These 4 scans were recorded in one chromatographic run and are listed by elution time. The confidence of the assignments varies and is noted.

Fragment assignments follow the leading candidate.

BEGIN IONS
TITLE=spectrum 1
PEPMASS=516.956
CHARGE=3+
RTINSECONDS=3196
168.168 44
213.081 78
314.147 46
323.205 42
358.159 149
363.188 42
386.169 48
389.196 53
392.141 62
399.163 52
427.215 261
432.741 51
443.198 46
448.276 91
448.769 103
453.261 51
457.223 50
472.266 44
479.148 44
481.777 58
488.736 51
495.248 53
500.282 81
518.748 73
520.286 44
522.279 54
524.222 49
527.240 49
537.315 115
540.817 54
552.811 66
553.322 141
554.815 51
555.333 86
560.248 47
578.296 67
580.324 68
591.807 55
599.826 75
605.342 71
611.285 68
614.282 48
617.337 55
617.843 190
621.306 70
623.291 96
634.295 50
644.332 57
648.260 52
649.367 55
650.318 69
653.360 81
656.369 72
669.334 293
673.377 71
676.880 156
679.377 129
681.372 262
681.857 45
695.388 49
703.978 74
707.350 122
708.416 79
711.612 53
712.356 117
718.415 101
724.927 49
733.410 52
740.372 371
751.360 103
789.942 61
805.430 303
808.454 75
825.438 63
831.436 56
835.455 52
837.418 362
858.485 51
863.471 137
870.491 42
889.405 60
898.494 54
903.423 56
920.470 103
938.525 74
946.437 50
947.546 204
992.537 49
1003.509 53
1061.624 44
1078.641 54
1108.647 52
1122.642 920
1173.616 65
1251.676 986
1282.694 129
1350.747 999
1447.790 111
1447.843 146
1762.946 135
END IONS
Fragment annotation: no assignments
Candidates: no reliable match

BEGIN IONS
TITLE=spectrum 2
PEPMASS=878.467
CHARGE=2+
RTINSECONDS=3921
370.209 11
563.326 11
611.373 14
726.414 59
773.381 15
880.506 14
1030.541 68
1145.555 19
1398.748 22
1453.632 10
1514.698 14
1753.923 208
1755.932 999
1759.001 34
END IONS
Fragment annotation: y4 563.33, y9 1030.54, y10 +D 1145.56, b4 370.21, b7 +LKD 726.41, b9 +PG 880.51, parent 1755.93
Candidates: {"IAGQLKDPGTPDQFLR": "90%"}
PTMs: none | Species: Homo sapiens | Order taken from the database: I1-Q4, L5-K6, P8-G9, T10-D12, Q13-R16

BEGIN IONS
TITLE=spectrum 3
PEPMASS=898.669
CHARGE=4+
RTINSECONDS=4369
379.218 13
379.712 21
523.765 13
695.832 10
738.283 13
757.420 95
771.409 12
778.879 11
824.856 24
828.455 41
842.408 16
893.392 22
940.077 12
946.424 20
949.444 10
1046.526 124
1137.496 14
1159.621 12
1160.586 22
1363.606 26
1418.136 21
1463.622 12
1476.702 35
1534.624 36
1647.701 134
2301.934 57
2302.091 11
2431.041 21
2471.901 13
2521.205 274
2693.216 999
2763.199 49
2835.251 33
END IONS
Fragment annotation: y7 757.42, y7²⁺ 379.22, y8 +A 828.46, b20 2302.09, b23 +EM(+15.99)D 2693.22, b25 +AA 2835.25, b25²⁺ 1418.14
Candidates: {"KNHEEEM(+15.99)KEFSSQLAGQVNVEM(+15.99)DAAPGVDLTR": "60%"}

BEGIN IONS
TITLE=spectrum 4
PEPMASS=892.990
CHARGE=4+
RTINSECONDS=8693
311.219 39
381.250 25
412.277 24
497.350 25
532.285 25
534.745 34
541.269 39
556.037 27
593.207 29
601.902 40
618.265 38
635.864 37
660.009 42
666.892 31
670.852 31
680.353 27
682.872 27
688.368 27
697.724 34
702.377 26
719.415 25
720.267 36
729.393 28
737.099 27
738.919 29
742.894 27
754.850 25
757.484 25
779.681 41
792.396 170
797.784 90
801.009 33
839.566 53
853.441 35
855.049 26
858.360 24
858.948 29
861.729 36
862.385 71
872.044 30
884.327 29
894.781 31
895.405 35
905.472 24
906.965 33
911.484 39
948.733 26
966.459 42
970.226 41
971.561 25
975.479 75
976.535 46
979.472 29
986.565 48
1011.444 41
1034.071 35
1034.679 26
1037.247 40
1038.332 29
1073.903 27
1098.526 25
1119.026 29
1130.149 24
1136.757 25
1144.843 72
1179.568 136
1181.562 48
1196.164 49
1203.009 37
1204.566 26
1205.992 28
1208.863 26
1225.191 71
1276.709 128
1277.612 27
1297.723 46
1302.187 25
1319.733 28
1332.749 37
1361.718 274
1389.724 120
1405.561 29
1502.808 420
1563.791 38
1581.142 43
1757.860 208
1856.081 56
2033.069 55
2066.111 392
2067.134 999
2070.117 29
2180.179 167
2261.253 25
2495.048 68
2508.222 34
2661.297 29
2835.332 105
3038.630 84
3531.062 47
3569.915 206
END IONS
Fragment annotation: y6 792.40, y7 +I 905.47, y8 +A 976.54, y18 2067.13, y18²⁺ 1034.07, y19 +L 2180.18, y23²⁺ 1297.72, b7 862.39, b8 +I 975.48, b10 +FG 1179.57, b12 +PI 1389.72, b13 +L 1502.81, b27 3038.63, b8-CH4SO 911.48, b13-H2O²⁺ 742.89, a12 1361.72, int. GPIL 381.25
Candidates: {"TKVM(+15.99)QEEIFGPILPIVPVKNVDEAINFINER": "90%"}
PTMs: oxidation on M4 | Species: Homo sapiens | Order taken from the database: T1-E7, F9-G10, P11-I12, P14-E23, N26-F27, I28-R31

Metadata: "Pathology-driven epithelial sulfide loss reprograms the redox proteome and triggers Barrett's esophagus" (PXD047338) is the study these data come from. Sampled organism(s): Homo sapiens. Digestion was done with trypsin. The instrument in this experiment was timsTOF Pro 2.